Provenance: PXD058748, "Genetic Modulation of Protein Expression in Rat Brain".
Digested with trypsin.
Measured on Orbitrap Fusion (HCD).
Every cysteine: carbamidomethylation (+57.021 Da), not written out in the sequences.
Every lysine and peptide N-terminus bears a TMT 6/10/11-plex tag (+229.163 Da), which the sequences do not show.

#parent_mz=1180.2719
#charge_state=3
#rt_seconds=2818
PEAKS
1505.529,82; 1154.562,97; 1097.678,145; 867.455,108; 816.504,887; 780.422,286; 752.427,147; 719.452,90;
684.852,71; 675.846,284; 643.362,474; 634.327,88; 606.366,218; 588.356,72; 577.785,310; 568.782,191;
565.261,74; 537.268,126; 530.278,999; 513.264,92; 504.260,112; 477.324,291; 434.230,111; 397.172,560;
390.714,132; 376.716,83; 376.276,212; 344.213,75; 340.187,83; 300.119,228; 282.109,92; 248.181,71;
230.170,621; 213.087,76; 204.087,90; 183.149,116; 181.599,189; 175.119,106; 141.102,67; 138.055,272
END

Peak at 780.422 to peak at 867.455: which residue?
The spacing comes out at 87.033. That corresponds to serine (S), residue mass 87.032.

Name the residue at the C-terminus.
Lysine (K)

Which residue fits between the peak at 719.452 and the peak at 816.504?
Gap of 97.052 observed, consistent with residue mass 97.053 for proline (P).

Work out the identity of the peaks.
- 376.28: y1 +K
- 477.32: y2 +T
- 606.37: y3 +E
- 719.45: y4 +L
- 816.50: y5 +P
- 1097.68: y8 +PAL
- 344.21: b1 +N
- 530.28: b3 +AD
- 643.36: b4 +L
- 780.42: b5 +H
- 390.71: b5++
- 867.46: b6 +S
- 434.23: b6++
- 513.26: b8++ +GT
- 1154.56: b9 +E
- 577.79: b9++
- 634.33: b10++ +L
- 684.85: b11++ +T
- 588.36: y3-H2O
- 504.26: b8-H2O++
- 568.78: b9-H2O++
- 675.85: b11-H2O++
- 752.43: a5
- 213.09: internal DP
- 282.11: internal PSD-H2O
- 300.12: internal PSD
- 340.19: internal PLE
- 397.17: internal PPSD
- 565.26: internal PPSDPA
- 230.17: cleaved tag

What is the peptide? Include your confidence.
NADLHSGTELTLDNSM[+15.9949]TPPSDPALPLETK, probability 0.99